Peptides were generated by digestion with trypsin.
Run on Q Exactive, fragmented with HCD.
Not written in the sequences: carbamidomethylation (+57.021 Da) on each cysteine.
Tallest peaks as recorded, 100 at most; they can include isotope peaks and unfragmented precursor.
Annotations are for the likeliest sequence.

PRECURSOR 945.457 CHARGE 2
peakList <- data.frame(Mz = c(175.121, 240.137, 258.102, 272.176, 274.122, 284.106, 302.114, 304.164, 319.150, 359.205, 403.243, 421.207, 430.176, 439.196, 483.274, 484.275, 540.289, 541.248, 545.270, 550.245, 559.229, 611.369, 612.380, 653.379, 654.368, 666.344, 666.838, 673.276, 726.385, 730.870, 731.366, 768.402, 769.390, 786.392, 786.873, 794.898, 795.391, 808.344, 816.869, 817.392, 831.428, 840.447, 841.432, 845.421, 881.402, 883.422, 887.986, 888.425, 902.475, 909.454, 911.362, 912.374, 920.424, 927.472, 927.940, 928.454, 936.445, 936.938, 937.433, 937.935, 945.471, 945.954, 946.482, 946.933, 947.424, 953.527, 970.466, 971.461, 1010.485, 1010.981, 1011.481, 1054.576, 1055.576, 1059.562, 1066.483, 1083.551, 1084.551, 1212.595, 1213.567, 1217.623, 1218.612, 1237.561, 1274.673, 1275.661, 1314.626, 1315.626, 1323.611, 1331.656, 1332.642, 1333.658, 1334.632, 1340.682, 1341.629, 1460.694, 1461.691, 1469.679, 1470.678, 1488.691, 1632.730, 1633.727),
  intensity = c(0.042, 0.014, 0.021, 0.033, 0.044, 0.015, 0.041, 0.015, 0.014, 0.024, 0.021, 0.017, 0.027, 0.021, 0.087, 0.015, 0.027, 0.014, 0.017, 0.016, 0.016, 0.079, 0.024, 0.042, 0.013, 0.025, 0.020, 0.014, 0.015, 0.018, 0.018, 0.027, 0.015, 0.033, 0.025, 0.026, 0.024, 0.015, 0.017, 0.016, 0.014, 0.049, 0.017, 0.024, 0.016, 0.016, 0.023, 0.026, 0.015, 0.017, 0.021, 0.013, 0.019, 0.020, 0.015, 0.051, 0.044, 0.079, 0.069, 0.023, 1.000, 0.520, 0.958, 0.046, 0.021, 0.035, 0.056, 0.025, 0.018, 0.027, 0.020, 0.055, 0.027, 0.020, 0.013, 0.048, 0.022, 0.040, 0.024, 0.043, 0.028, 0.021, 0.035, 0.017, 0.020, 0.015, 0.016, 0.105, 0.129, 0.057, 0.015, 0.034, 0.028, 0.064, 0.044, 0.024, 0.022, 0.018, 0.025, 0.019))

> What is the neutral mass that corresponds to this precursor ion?
1888.899 Da, from (m/z − 1.00728) × 2.

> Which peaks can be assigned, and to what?
1331.656 is y12; 483.274 is y4; 936.938 is precursor-NH3^2; 611.369 is y5; 937.433 is precursor-NH3^2 iso1; 1460.694 is y13; 1054.576 is y9; 840.447 is y7; 936.445 is precursor-H2O^2; 274.122 is a2; 1461.691 is y13 iso1; 1217.623 is y10; 175.121 is y1; 302.114 is b2; 953.527 is y8; 1274.673 is y11; 272.176 is y2; 786.392 is y14-NH3^2; 430.176 is b3; 1055.576 is y9 iso1; 794.898 is y14^2; 666.344 is y12^2; 937.935 is precursor-NH3^2 iso2; 1314.626 is y12-NH3; 731.366 is y13^2 iso1; 730.870 is y13^2; 559.229 is b4; 484.275 is y4 iso1; 726.385 is y6; 284.106 is b2-H2O; 1315.626 is y12-NH3 iso1; 673.276 is b6

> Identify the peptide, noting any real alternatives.
DWQEGGYTINDKPNPR
Probability correct: 0.99
Runners-up: none

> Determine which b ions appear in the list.
b2, b3, b4 and b6.

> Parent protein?
Long-chain-fatty-acid--CoA ligase 4 (ACSL4, O60488), residues 501 to 516.